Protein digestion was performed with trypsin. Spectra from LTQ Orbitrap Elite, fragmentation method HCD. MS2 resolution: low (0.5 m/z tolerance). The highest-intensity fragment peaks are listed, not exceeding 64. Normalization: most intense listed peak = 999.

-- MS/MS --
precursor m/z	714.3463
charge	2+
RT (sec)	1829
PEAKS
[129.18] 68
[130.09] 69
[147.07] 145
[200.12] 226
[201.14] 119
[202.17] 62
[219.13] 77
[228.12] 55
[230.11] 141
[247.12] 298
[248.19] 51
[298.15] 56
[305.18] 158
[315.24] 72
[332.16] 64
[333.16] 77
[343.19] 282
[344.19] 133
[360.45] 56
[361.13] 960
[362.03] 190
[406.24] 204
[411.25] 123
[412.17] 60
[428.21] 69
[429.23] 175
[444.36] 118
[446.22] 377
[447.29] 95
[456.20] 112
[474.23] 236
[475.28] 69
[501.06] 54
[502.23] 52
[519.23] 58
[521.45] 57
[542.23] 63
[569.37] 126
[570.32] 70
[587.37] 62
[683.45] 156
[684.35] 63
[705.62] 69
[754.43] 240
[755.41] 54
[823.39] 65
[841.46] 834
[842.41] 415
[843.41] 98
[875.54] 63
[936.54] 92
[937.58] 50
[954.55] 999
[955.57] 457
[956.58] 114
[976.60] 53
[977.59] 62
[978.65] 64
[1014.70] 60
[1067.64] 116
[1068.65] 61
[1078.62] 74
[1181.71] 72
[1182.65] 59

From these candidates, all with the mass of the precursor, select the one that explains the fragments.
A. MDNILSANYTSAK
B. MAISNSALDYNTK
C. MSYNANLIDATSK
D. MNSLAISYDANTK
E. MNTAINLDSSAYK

MDNILSANYTSAK, choice A. Ion matches (b and y): 14 for A, 4 for B, 4 for C, 7 for D and 2 for E.

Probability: 0.99
Ion assignments: y1 +K at 147.07; y3 +SA at 305.18; y4 +T at 406.24; y6 +NY at 683.45; y7 +A at 754.43; y8 +S at 841.46; y9 +L at 954.55; y10 +I at 1067.64; y11 +N at 1181.71; b2 +MD at 247.12; b3 +N at 361.13; b4 +I at 474.23; b5 +L at 587.37; y1-H2O at 129.18; y1-NH3 at 130.09; y2-H2O at 200.12; y8-H2O at 823.39; y9-H2O at 936.54; b2-NH3 at 230.11; b3-H2O at 343.19; b4-H2O at 456.20; a2 at 219.13; a3 at 333.16; a4 at 446.22; y5 or b5-H2O at 569.37; b3 isotope at 362.03; b4 isotope at 475.28; y6 isotope at 684.35; y7 isotope at 755.41; y8 isotope at 842.41; y9 isotope at 955.57; y10 isotope at 1068.65